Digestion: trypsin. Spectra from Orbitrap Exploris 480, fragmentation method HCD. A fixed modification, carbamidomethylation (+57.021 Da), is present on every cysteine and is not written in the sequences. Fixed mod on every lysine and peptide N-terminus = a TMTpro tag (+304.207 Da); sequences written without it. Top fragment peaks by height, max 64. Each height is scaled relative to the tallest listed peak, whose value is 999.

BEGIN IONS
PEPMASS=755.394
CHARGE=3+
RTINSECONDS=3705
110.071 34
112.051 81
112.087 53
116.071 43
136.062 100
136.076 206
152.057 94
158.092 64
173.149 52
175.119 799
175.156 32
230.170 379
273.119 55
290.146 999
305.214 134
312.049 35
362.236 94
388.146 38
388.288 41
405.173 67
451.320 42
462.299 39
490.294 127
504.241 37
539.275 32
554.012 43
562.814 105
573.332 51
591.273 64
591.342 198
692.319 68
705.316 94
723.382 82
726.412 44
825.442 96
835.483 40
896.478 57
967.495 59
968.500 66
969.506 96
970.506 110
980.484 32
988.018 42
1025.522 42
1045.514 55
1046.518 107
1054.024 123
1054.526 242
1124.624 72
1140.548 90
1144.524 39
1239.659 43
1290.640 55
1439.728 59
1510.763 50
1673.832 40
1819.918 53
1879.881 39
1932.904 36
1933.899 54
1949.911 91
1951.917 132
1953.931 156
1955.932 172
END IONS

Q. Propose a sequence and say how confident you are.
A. GQTYAAEDKTSVDDR - 0.99

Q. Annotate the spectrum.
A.
112.087  imm R-NH3
136.076  imm Y
158.092  y1-NH3
175.119  y1
273.119  y2-NH3
290.146  y2
305.214  intact tag
362.236  b1
388.146  y3-NH3
405.173  y3
462.299  a2
490.294  b2
504.241  y4
562.814  y7++
573.332  b3-H2O
591.273  y5
591.342  b3
692.319  y6
825.442  b5
896.478  b6
988.018  b13++
1025.522  b7
1124.624  y7
1140.548  b8
1239.659  y8
1439.728  y10
1510.763  y11
1673.832  y12

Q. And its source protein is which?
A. Popeye domain-containing protein 1 (POPDC1, Q8NE79), residues 158 to 172.

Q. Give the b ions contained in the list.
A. b1, b2, b3, b5, b6, b7, b8 and b13.